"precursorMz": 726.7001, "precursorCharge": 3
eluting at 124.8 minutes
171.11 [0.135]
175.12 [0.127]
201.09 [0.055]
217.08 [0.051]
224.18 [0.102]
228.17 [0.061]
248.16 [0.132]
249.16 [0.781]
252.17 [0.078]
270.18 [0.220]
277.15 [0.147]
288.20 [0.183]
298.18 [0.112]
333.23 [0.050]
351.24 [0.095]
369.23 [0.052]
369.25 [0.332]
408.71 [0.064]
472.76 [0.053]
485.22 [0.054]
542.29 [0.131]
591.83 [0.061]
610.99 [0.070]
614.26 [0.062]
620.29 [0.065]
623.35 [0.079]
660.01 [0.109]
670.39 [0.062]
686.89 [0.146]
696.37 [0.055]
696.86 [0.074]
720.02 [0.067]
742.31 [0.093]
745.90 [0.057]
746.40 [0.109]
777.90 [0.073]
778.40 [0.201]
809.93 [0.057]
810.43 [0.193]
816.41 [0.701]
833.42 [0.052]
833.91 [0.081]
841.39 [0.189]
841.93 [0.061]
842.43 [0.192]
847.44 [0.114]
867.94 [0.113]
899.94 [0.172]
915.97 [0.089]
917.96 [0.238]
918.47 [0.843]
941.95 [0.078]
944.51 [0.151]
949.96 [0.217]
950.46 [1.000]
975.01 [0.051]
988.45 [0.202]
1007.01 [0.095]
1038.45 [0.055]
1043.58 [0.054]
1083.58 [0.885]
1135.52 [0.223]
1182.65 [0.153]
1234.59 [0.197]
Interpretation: AEFHEQVFFVKPVENETK
Estimated probability: 0.99
Modifications: none | Theoretical neutral mass: 2177.0793 Da | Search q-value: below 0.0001 | Organism: Drosophila melanogaster | Precursor neutral mass: 2177.078 Da | Order not fixed by the main ion series: A1-E2, P12-V13, E14-E16, T17-K18
Ion assignments: 201.09 is b2, 248.16 is y2, 408.71 is y7(2+), 472.76 is y8(2+), 485.22 is b4, 610.99 is y15(3+), 614.26 is b5, 620.29 is y5, 660.01 is y16(3+), 742.31 is b6, 816.41 is y7, 841.39 is b7, 847.44 is y14(2+), 915.97 is y15(2+), 944.51 is y8, 988.45 is b8, 1043.58 is y9, 1135.52 is b9, 1234.59 is b10

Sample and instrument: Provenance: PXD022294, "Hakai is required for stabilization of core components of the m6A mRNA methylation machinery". The sample is from Drosophila melanogaster. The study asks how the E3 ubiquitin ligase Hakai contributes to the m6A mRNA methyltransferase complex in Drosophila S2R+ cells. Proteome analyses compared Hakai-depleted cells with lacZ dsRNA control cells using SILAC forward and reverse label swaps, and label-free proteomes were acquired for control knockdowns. Experimental condition: strain: S2R+; material: cells; genotype: control knockdown (lacZ dsRNA). The proteins were cleaved with trypsin. Recorded with HCD fragmentation (instrument: Q Exactive Plus).